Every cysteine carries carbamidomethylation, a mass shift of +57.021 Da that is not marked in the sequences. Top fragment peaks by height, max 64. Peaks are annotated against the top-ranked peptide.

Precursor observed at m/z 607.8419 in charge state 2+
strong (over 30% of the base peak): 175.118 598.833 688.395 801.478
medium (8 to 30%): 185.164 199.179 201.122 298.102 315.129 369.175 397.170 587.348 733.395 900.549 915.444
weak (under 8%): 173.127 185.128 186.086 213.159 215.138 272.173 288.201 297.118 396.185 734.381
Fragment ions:
m/z 175.118: y1 +R
m/z 288.201: y2 +I
m/z 587.348: y5 +AEV
m/z 688.395: y6 +T
m/z 801.478: y7 +I
m/z 900.549: y8 +V
m/z 186.086: b2 +QG
m/z 315.129: b3 +E
m/z 297.118: b3-18
m/z 298.102: b3-17
m/z 396.185: b4-18
m/z 397.170: b4-17
m/z 598.833: p-18^2+
m/z 185.164: internal VI-28
m/z 213.159: internal VI
m/z 215.138: internal IT
Assignment: QGEVITAEVIR - 0.99
PTMs: none; Molecular formula: C52H91N15O18; Calculated monoisotopic mass: 1213.6667 Da; Precursor error: +2.1 ppm; Share of listed intensity explained: 85%; Backbone bonds with an ion: 7 of 10; Observed mass: 1213.669 Da; Residues the ladder does not order: Q1-G2, A7-V9

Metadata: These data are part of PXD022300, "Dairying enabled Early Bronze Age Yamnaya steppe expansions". Recorded for this sample: organism: Homo sapiens; material: dental calculus (ancient). The proteins underwent trypsin digestion. The peptides were measured on Q Exactive HF.